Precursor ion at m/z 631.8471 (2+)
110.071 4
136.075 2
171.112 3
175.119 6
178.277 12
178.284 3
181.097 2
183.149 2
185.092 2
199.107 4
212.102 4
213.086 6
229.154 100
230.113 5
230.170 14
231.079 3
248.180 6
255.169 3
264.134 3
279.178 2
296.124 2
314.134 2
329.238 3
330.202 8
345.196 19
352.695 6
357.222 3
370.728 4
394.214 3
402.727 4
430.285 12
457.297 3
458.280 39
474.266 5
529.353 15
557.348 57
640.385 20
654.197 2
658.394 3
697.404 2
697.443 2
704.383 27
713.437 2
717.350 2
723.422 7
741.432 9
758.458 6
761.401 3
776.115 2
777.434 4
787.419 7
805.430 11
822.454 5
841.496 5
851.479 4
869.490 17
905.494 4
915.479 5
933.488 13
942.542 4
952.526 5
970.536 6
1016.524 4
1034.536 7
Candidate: (tmt)-DIVM(ox)TQTPL (almost certain, 99%)
Modified residues: a TMT 6/10/11-plex tag on the N-terminus and oxidation on M4; Molecular formula: C52[13C]4H96N11[15N]O18S; Calculated monoisotopic mass: 1261.6791 Da; Error: +0.4 ppm; Explained intensity: 74%; Bond coverage: 7 of 8; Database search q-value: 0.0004
Peaks accounted for: [(229.154, "y2 +PL"), (330.202, "y3 +T"), (345.196, "b1 +(tmt)-D"), (458.280, "b2 +I"), (557.348, "b3 +V"), (704.383, "b4 +M(ox)"), (805.430, "b5 +T"), (933.488, "b6 +Q"), (1034.536, "b7 +T"), (640.385, "b4-CH4SO"), (741.432, "b5-CH4SO"), (787.419, "b5-H2O"), (869.490, "b6-CH4SO"), (915.479, "b6-H2O"), (970.536, "b7-CH4SO"), (1016.524, "b7-H2O"), (430.285, "a2"), (529.353, "a3"), (777.434, "a5"), (905.494, "a6"), (171.112, "internal TP-CO"), (181.097, "internal TP-H2O"), (199.107, "internal TP"), (212.102, "internal TQ-H2O"), (230.113, "internal TQ"), (230.170, "tag ion")]

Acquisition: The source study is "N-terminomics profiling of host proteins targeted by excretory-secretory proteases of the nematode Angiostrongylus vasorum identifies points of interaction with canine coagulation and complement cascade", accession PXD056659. Organisms in this study: Canis lupus familiaris and Angiostrongylus vasorum. Sample details: material: plasma (citrate); health: healthy; tmt channels: Angiostrongylus vasorum ESP-treated and PBS control, 5 dogs each; extract: post-polymer N-terminal peptides (TAILS). For digestion, trypsin was used. MS2 spectra: HCD, acquired on Orbitrap Fusion Lumos.